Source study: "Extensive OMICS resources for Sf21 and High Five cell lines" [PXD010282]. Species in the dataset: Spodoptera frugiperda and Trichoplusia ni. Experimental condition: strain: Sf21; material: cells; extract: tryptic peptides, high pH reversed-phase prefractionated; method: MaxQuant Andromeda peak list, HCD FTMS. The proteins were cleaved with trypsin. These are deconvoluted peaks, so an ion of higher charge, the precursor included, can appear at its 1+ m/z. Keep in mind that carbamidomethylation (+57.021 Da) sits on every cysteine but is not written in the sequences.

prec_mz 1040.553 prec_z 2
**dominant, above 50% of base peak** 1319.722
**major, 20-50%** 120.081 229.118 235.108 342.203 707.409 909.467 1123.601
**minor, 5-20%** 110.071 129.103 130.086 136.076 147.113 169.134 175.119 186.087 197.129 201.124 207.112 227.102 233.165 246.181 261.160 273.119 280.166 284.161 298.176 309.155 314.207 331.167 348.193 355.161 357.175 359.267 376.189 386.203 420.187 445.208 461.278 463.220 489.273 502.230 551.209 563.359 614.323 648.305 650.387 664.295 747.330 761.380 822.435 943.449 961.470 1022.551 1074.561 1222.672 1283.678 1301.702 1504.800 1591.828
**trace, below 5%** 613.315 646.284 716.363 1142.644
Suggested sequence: LDLFSGQPVTLSN[Deamidated]GSGFIVK (confident)
Calculated monoisotopic mass: 2079.0888 Da | Share of listed intensity explained: 82% | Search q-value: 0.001 | Observed mass: 2079.091 Da | Residues whose order the peaks leave open: L1-D2, G6-Q7, G16-F17
Peak assignments: 147.113 = y1 | 246.181 = y2 | 359.267 = y3 | 563.359 = y5 | 650.387 = y6 | 707.409 = y7 | 822.435 = y8 | 909.467 = y9 | 1022.551 = y10 | 1123.601 = y11 | 1222.672 = y12 | 1319.722 = y13 | 1504.800 = y15 | 1591.828 = y16 | 229.118 = b2 | 342.203 = b3 | 489.273 = b4 | 761.380 = b7 | 129.103 = y1-H2O | 130.086 = y1-NH3 | 1301.702 = y13-H2O | 201.124 = a2 | 314.207 = a3 | 461.278 = a4 | 169.134 = internal-PV-CO | 186.087 = internal-GQ | 197.129 = internal-PV | 207.112 = internal-FS-CO | 233.165 = internal-LF-CO | 235.108 = internal-FS | 261.160 = internal-LF | 273.119 = internal-SGQ | 280.166 = internal-PVT-H2O | 298.176 = internal-PVT | 348.193 = internal-LFS | 376.189 = internal-DLF | 420.187 = internal-FSGQ | 463.220 = internal-DLFS | 613.315 = internal-PVTLSN[Deamidated] | 120.081 = immonium F